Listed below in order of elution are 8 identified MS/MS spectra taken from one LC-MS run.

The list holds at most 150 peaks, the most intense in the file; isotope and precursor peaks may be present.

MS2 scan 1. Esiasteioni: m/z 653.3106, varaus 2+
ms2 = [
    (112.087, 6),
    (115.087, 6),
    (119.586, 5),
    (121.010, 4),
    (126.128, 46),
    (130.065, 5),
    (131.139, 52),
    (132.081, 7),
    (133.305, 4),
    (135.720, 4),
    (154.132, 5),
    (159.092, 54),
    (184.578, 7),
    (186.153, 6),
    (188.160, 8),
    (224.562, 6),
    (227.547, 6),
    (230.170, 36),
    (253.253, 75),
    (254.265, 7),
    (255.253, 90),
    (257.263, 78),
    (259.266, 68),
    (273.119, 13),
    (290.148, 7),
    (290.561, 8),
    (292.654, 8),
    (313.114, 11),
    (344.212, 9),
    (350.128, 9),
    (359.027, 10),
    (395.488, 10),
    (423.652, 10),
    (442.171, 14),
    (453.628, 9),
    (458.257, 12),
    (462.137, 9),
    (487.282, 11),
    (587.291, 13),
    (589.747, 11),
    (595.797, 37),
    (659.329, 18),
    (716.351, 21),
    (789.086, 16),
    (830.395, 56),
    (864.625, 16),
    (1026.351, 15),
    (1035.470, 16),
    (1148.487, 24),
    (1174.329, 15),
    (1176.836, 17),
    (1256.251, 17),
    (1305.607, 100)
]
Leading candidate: [TMT6plex]-GGGGGSGGNWRD - strong, 85%; else another sequence or form - very weak, 15%
PTMs: a TMT 6/10/11-plex tag on the N-terminus
Organism: Pisum sativum
Identified fragments:
112.087 imm(R-NH3)
126.128 reporter
131.139 reporter
159.092 imm(W)
230.170 whole tag
273.119 y(2)-NH3
290.148 y(2)
344.212 b(2)
458.257 b(4)
659.329 b(7)
716.351 b(8)
830.395 b(9)
1305.607 precursor

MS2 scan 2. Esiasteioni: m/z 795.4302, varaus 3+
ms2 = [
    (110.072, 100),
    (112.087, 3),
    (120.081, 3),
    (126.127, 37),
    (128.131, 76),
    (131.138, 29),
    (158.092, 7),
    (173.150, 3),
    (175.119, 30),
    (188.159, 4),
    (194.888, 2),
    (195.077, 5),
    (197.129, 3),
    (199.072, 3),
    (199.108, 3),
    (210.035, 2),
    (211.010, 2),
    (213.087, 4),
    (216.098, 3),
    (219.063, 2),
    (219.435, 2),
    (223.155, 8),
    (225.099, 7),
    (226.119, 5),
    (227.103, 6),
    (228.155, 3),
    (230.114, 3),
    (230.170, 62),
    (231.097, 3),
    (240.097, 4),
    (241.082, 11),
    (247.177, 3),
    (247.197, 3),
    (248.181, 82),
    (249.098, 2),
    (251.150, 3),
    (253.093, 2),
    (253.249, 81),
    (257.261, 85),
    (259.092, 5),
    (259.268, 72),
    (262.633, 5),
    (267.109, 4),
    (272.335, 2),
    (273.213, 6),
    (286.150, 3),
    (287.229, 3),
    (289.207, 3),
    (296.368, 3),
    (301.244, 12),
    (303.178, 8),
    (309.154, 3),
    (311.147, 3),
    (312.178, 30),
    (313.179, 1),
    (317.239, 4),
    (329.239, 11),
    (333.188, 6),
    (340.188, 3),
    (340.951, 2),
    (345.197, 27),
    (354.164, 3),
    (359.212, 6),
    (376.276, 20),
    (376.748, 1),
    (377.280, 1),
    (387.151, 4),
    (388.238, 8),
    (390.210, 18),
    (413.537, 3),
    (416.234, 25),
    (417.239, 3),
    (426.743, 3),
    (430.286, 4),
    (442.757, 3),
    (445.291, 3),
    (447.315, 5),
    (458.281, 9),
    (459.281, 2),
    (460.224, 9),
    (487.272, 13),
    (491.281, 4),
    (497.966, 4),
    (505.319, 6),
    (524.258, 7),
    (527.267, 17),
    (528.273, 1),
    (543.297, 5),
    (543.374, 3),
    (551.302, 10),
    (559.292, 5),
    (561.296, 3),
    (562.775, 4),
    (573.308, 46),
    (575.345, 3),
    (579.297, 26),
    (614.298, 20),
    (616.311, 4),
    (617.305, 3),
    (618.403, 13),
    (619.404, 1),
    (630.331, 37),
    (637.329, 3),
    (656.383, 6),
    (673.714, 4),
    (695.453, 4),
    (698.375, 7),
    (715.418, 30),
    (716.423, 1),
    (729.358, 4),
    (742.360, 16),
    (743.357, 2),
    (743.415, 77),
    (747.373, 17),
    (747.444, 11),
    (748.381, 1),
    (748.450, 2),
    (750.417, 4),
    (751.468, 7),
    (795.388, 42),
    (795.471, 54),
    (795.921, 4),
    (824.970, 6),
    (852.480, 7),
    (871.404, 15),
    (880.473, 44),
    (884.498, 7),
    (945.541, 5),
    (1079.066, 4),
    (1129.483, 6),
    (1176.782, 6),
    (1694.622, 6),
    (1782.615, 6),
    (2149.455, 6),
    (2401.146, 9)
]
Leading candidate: [TMT6plex]-DDVTSPGGTTIAGVHELEK[TMT6plex] - strong, 95%
PTMs: a TMT 6/10/11-plex tag on the N-terminus and a TMT 6/10/11-plex tag on K19
Organism: Pisum sativum
Identified fragments:
110.072 imm(H)
126.127 reporter
128.131 reporter
131.138 reporter
230.170 whole tag
345.197 b(1)
376.276 y(1)
377.280 y(1) iso1
442.757 y(5)++
460.224 b(2)
505.319 y(2)
559.292 b(3)
618.403 y(3)
619.404 y(3) iso1
729.358 b(5)-H2O
747.373 b(5)
747.444 y(4)
748.381 b(5) iso1
748.450 y(4) iso1
884.498 y(5)

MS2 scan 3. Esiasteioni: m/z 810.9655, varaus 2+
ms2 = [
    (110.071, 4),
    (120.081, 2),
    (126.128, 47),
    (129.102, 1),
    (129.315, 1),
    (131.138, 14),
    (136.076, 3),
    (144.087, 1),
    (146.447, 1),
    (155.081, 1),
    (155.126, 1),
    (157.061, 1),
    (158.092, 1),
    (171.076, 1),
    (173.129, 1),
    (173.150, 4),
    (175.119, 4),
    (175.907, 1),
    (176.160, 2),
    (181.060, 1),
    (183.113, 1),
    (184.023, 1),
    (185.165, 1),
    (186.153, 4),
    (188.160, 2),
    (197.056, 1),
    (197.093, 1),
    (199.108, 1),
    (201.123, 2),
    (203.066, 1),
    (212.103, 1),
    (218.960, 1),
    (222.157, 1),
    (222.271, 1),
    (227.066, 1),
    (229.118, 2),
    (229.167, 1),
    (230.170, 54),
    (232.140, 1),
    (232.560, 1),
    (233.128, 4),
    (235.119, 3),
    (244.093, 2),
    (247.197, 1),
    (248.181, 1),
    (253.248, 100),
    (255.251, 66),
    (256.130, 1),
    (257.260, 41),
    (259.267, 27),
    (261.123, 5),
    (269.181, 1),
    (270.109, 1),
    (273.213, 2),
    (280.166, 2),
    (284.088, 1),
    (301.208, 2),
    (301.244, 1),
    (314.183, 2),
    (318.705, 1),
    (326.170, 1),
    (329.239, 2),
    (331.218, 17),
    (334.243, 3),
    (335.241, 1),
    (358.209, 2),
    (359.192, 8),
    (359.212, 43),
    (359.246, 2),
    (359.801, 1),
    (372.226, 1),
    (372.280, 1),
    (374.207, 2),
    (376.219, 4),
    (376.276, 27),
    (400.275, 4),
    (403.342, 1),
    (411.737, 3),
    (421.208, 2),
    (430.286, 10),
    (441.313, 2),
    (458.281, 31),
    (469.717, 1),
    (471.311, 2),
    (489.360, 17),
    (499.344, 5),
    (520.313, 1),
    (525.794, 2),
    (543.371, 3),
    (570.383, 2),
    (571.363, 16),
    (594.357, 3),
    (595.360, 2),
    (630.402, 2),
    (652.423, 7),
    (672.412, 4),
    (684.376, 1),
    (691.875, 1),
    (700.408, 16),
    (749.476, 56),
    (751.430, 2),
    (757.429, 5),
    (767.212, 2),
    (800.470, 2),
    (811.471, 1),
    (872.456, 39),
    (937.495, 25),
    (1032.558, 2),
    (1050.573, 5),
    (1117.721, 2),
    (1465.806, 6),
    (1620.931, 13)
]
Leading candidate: [TMT6plex]-EVLEGDPYLK[TMT6plex] - very strong, 98%
PTMs: a TMT 6/10/11-plex tag on the N-terminus and a TMT 6/10/11-plex tag on K10
Identified fragments:
126.128 reporter
131.138 reporter
136.076 imm(Y)
230.170 whole tag
270.109 int GDP
331.218 a(1)
359.212 b(1)
359.246 y(1)-NH3
374.207 int PYL
376.276 y(1)
430.286 a(2)
458.281 b(2)
489.360 y(2)
543.371 a(3)
571.363 b(3)
652.423 y(3)
672.412 a(4)
700.408 b(4)
749.476 y(4)
757.429 b(5)
872.456 b(6)
1032.558 y(7)-H2O
1050.573 y(7)
1620.931 precursor

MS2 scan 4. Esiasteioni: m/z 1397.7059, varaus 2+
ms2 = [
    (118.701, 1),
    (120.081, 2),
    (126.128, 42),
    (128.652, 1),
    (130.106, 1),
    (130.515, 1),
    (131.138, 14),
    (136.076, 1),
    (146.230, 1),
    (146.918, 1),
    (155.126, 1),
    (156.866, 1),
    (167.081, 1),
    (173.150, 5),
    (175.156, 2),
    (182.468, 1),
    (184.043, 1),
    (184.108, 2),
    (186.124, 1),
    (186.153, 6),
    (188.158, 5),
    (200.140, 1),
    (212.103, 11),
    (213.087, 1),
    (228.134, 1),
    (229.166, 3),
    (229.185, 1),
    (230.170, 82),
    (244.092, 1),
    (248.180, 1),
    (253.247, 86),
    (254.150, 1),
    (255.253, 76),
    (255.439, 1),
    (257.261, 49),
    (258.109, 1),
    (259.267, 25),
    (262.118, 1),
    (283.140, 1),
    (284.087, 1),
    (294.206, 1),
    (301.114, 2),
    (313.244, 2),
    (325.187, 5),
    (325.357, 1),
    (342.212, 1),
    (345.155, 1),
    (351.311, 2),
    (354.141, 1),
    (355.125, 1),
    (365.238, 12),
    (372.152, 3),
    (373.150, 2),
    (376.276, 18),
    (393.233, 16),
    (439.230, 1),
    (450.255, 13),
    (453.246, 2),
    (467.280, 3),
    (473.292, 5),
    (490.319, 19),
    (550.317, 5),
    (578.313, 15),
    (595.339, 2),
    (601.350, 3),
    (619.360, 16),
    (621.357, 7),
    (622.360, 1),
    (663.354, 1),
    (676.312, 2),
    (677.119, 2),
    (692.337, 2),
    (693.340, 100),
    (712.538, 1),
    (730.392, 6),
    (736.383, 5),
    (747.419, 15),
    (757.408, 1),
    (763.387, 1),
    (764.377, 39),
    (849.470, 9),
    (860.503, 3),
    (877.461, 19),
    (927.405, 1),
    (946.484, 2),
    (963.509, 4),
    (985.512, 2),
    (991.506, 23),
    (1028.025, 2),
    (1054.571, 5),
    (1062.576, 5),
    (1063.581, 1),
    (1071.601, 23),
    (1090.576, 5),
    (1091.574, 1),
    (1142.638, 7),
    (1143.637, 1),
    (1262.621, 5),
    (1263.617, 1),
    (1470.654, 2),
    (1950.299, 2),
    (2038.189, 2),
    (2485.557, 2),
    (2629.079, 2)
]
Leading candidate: [TMT6plex]-YGQDAINVGDEGGFAPNIQENK[TMT6plex] - very strong, 99%
PTMs: a TMT 6/10/11-plex tag on the N-terminus and a TMT 6/10/11-plex tag on K22
Organism: Pisum sativum
Identified fragments:
120.081 imm(F)
126.128 reporter
131.138 reporter
136.076 imm(Y)
184.108 int PN-CO
200.140 int IN-CO
212.103 int PN
228.134 int IN
230.170 whole tag
244.092 int QD
258.109 int QE
262.118 int GGF
283.140 int APN
301.114 int GQD
325.187 int PNI
354.141 int QEN-H2O
365.238 a(1)
372.152 int QEN
376.276 y(1)
393.233 b(1)
450.255 b(2)
453.246 int PNIQ
473.292 y(2)-NH3
490.319 y(2)
550.317 a(3)
578.313 b(3)
601.350 y(3)-H2O
619.360 y(3)
676.312 b(4)-NH3
693.340 b(4)
730.392 y(4)-NH3
736.383 a(5)
747.419 y(4)
764.377 b(5)
849.470 a(6)
860.503 y(5)
877.461 b(6)
963.509 a(7)
991.506 b(7)
1054.571 y(7)-NH3
1062.576 a(8)
1063.581 a(8) iso1
1071.601 y(7)
1090.576 b(8)
1091.574 b(8) iso1
1142.638 y(8)
1143.637 y(8) iso1
1262.621 b(10)
1263.617 b(10) iso1

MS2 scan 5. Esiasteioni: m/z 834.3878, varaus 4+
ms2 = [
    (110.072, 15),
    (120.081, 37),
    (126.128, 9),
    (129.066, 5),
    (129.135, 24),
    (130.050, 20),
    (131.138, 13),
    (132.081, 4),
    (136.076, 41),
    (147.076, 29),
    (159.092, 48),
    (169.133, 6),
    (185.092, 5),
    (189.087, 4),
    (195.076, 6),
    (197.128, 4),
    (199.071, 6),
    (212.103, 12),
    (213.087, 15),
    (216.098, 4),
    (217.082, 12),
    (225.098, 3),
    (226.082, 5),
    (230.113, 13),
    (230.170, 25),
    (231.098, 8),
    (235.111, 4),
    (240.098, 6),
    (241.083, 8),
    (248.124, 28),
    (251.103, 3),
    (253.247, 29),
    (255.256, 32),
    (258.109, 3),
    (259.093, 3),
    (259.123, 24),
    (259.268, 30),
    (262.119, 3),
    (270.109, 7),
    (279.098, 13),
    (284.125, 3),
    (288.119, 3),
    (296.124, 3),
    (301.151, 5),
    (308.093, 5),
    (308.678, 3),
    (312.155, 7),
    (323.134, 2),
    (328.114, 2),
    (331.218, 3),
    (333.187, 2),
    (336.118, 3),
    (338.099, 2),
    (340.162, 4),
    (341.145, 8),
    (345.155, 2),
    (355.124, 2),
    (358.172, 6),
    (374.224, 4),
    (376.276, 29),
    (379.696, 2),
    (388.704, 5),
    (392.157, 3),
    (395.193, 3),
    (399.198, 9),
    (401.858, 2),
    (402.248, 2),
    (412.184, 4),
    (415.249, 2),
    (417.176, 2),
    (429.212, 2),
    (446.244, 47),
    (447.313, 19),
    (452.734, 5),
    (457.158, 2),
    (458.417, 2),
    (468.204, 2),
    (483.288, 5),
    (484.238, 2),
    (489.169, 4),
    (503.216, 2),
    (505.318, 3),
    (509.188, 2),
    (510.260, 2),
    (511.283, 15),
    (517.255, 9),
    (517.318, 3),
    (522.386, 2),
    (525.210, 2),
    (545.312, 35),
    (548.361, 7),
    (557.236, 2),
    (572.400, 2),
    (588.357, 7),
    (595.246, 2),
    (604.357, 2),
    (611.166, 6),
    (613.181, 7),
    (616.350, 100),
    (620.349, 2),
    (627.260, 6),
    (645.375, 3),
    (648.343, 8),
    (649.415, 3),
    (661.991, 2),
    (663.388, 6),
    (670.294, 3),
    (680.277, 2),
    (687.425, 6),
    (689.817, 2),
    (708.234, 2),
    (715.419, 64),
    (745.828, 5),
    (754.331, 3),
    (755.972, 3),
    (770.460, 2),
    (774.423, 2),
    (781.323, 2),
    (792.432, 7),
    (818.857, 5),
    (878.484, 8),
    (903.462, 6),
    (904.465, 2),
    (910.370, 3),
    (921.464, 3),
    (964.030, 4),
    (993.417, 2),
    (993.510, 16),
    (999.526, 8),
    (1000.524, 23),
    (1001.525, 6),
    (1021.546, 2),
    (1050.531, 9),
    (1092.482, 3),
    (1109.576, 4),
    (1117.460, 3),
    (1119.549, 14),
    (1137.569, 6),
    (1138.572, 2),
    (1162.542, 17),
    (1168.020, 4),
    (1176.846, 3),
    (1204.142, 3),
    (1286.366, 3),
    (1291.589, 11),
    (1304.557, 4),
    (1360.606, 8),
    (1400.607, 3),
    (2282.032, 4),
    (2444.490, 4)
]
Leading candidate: [TMT6plex]-TDVAVYDGSWTEWGSHPDTPVDTAAAQTQ - strong, 90%
PTMs: a TMT 6/10/11-plex tag on the N-terminus
Organism: Pisum sativum
Identified fragments:
110.072 imm(H)
126.128 reporter
129.066 y(1)-H2O
129.135 reporter
131.138 reporter
136.076 imm(Y)
147.076 y(1)
159.092 imm(W)
169.133 int PV-CO
185.092 int PD-CO
189.087 int DT-CO
197.128 int PV
199.071 int DT-H2O
213.087 int PD
217.082 int DT
225.098 int SH
230.113 y(2)-H2O
230.170 whole tag
231.098 y(2)-NH3
248.124 y(2)
251.103 int YD-CO
270.109 int DTA-H2O
279.098 int YD
288.119 int DTA
301.151 int AQT
312.155 int PVD
331.218 b(1)
336.118 int YDG
358.172 y(3)-H2O
417.176 int WTE
429.212 y(4)-H2O
446.244 b(2)
484.238 int PVDTA
517.318 a(3)
545.312 b(3)
588.357 a(4)
616.350 b(4)
687.425 a(5)
715.419 b(5)
878.484 b(6)
993.510 b(7)
1050.531 b(8)
1119.549 b(9)-H2O
1137.569 b(9)
1138.572 b(9) iso1

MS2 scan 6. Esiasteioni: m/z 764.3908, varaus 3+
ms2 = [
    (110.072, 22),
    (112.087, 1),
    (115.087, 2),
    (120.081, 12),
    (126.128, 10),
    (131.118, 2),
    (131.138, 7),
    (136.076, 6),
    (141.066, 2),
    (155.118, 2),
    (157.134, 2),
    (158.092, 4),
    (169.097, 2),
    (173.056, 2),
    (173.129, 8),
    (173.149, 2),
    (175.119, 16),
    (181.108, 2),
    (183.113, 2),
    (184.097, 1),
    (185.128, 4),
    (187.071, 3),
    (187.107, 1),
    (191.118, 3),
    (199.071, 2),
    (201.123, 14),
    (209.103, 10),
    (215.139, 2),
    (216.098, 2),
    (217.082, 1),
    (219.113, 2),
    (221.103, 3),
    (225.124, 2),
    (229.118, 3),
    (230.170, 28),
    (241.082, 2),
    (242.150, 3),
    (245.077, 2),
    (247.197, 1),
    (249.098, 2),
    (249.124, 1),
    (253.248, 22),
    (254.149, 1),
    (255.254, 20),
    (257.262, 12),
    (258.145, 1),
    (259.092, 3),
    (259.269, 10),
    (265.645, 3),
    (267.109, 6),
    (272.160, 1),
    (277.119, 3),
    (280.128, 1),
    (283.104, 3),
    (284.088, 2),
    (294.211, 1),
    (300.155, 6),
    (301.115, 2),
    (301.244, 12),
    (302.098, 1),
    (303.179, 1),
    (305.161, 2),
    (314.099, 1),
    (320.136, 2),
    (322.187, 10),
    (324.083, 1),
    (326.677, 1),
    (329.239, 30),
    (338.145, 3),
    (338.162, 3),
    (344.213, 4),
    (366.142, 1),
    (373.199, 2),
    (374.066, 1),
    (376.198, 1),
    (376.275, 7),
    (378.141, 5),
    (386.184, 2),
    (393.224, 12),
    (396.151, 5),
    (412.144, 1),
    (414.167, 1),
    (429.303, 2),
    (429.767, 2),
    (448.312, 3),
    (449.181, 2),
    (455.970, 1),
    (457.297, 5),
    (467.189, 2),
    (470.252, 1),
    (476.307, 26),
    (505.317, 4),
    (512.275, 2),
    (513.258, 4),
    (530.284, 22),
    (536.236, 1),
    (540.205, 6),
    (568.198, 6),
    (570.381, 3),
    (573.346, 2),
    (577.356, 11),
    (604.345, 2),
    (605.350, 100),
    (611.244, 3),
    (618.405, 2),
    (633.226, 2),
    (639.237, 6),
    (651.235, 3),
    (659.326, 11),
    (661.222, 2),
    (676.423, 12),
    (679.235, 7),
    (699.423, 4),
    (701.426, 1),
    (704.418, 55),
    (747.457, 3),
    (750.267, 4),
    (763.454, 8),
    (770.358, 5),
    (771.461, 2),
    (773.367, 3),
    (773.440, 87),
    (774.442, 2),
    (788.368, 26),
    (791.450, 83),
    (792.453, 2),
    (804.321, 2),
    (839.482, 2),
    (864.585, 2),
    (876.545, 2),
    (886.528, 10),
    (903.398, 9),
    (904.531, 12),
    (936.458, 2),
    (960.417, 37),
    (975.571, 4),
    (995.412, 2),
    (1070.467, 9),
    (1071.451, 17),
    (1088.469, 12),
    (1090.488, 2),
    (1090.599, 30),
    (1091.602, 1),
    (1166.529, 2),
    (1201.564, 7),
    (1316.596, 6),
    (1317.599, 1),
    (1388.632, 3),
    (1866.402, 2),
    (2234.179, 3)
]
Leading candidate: [TMT6plex]-VFEVSLADLQGDEEHAFR - very strong, 99%
PTMs: a TMT 6/10/11-plex tag on the N-terminus
Organism: Pisum sativum
Identified fragments:
110.072 imm(H)
112.087 imm(R-NH3)
120.081 imm(F)
126.128 reporter
131.138 reporter
157.134 int LA-CO
158.092 y(1)-NH3
169.097 int VS-H2O
173.056 int GD
173.129 int SL-CO
175.119 y(1)
181.108 int HA-CO
183.113 int SL-H2O
185.128 int LA
187.071 int AD
187.107 int VS
191.118 int AF-CO
201.123 int SL
209.103 int HA
217.082 int DE-CO
219.113 int AF
229.118 int EV
230.170 whole tag
241.082 int EE-H2O
242.150 int LQ
245.077 int DE
249.098 int EH-H2O
249.124 int FE-CO
254.149 int SLA-H2O
259.092 int EE
265.645 y(4)++
267.109 int EH
272.160 int SLA
277.119 int FE
284.088 int GDE-H2O
300.155 int LAD
301.115 int QGD
301.244 a(1)
302.098 int GDE
305.161 y(2)-NH3
320.136 int EHA-H2O
322.187 y(2)
329.239 b(1)
338.145 int EHA
376.198 y(3)-NH3
378.141 int EEH-H2O
393.224 y(3)
396.151 int EEH
448.312 a(2)
467.189 int EEHA
476.307 b(2)
512.275 y(4)-H2O
513.258 y(4)-NH3
530.284 y(4)
577.356 a(3)
605.350 b(3)
659.326 y(5)
676.423 a(4)
704.418 b(4)
763.454 a(5)
770.358 y(6)-H2O
773.440 b(5)-H2O
774.442 b(5)-H2O iso1
788.368 y(6)
791.450 b(5)
792.453 b(5) iso1
876.545 a(6)
886.528 b(6)-H2O
903.398 y(7)
904.531 b(6)
960.417 y(8)
975.571 b(7)
1070.467 y(9)-H2O
1071.451 y(9)-NH3
1088.469 y(9)
1090.599 b(8)
1091.602 b(8) iso1
1201.564 y(10)
1316.596 y(11)
1317.599 y(11) iso1

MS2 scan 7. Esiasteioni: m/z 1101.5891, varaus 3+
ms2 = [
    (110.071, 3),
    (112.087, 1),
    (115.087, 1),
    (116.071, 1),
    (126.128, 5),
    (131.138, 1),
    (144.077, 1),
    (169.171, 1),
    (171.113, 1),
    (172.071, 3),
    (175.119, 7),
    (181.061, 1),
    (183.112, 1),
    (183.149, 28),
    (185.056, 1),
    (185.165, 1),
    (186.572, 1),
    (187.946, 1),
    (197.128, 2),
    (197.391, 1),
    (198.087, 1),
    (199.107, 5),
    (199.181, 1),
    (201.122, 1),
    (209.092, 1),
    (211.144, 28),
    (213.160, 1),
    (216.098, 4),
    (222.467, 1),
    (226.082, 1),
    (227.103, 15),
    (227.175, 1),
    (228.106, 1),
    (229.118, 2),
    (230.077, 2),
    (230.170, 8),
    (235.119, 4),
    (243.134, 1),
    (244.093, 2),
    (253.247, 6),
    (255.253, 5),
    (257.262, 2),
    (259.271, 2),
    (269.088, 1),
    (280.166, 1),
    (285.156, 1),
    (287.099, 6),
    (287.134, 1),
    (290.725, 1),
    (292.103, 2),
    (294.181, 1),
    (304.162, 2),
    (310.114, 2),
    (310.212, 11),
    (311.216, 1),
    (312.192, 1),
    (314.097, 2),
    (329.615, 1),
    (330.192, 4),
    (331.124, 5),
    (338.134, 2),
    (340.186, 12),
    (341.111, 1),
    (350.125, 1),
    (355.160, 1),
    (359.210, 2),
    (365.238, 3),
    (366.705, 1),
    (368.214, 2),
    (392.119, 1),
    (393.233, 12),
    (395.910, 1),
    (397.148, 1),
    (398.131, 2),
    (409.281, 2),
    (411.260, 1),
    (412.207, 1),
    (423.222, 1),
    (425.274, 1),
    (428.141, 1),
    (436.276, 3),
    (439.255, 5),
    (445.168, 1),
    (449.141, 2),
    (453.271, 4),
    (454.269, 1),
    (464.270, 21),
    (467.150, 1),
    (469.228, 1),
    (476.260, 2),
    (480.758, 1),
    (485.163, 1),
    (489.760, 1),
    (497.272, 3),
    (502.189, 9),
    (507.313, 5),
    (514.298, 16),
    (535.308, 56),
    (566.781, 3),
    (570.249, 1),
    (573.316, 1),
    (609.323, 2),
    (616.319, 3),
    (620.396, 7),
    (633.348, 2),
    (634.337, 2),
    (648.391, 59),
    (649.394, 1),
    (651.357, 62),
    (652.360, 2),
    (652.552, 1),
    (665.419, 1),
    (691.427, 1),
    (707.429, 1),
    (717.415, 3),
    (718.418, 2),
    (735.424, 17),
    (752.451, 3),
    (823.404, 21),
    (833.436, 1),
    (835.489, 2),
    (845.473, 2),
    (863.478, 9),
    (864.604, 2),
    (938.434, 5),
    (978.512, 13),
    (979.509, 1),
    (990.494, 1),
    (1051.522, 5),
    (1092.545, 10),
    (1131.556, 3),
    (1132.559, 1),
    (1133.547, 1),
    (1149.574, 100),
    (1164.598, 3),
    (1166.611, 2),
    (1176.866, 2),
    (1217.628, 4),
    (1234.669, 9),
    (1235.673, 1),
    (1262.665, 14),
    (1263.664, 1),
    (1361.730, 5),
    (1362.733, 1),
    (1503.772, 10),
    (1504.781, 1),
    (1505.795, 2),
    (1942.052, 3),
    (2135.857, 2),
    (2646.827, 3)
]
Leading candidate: [TMT6plex]-YAAISQDNGLVPIVEPEILLDGDHPIER - very strong, 99%
PTMs: a TMT 6/10/11-plex tag on the N-terminus
Organism: Pisum sativum
Identified fragments:
110.071 imm(H)
112.087 imm(R-NH3)
126.128 reporter
131.138 reporter
144.077 int NG-CO
171.113 int GL
172.071 int NG
175.119 y(1)
183.112 int IS-H2O
183.149 int PI-CO
185.165 int LV-CO
197.128 int VP
198.087 int SQ-H2O
199.107 int EP-CO
199.181 int IL-CO
201.122 int IS
209.092 int EP-H2O
211.144 int PI
213.160 int LV
216.098 int SQ
227.103 int EP
227.175 int IL
228.106 int EP iso1
229.118 int VE
230.077 int DN
230.170 whole tag
235.119 int HP
243.134 int EI
244.093 int QD
285.156 int NGL
287.099 int DNG
287.134 y(2)-NH3
304.162 y(2)
310.114 int GDH
310.212 int LVP
311.216 int LVP iso1
331.124 int SQD
340.186 int PEI
365.238 a(1)
393.233 b(1)
409.281 int VPIV
412.207 y(7)++
436.276 a(2)
439.255 int PIVE
445.168 int SQDN
453.271 int PEIL
464.270 b(2)
469.228 int EPEI
497.272 y(4)-NH3
507.313 a(3)
514.298 y(4)
535.308 b(3)
620.396 a(4)
633.348 y(5)-H2O
634.337 y(5)-NH3
648.391 b(4)
649.394 b(4) iso1
651.357 y(5)
652.360 y(5) iso1
707.429 a(5)
717.415 b(5)-H2O
718.418 b(5)-H2O iso1
735.424 b(5)
823.404 y(7)
835.489 a(6)
845.473 b(6)-H2O
863.478 b(6)
938.434 y(8)
978.512 b(7)
979.509 b(7) iso1
1051.522 y(9)
1092.545 b(8)
1131.556 b(9)-H2O
1132.559 b(9)-H2O iso1
1149.574 b(9)
1164.598 y(10)
1234.669 a(10)
1235.673 a(10) iso1
1262.665 b(10)
1263.664 b(10) iso1
1361.730 b(11)
1362.733 b(11) iso1
1503.772 y(13)
1504.781 y(13) iso1

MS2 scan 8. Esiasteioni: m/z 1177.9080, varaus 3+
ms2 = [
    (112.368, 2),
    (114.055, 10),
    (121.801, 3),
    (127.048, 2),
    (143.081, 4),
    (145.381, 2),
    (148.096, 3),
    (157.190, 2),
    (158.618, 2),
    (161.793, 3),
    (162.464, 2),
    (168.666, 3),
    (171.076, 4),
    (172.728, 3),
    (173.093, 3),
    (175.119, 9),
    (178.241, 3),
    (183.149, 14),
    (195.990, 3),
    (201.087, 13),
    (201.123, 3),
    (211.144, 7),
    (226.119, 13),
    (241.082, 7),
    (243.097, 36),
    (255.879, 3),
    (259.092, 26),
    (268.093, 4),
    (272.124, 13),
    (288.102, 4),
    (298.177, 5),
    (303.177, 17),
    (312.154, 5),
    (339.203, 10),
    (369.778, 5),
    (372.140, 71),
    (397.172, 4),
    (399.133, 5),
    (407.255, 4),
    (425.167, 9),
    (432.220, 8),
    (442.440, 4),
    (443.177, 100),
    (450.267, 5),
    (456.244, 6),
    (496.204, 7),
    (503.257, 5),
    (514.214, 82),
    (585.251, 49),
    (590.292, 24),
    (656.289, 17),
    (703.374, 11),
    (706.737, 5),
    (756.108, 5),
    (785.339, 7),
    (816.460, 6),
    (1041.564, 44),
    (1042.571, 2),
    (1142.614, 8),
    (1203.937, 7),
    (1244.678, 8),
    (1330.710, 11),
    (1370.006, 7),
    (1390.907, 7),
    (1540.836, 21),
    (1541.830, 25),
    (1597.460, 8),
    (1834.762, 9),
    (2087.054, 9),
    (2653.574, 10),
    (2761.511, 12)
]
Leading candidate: [Acetyl]-AEEAAAAEALESMSIAESSTPISTTPQLLSAEQR - very strong, 99%
PTMs: acetylation on the N-terminus
Organism: Pisum sativum
Identified fragments:
114.055 b(1)
143.081 int AA
173.093 int EA-CO
175.119 y(1)
183.149 int PI-CO
201.087 int EA
201.123 int SI
211.144 int PI
226.119 int PQ
241.082 int EE-H2O
243.097 b(2)
259.092 int EE
272.124 int EAA
298.177 int PIS
303.177 y(2)
339.203 int PQL
372.140 b(3)
425.167 b(4)-H2O
432.220 y(3)
443.177 b(4)
496.204 b(5)-H2O
503.257 y(4)
514.214 b(5)
585.251 b(6)
590.292 y(5)
656.289 b(7)
703.374 y(6)
785.339 b(8)
816.460 y(7)
1041.564 y(9)
1042.571 y(9) iso1
1142.614 y(10)
1540.836 y(14)
1541.830 y(14) iso1

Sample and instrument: The sample is from Lathyrus oleraceus subsp. oleraceus. The sample: material: seed protein isolate. Proteins were subjected to digestion with trypsin. Instrument | Q Exactive.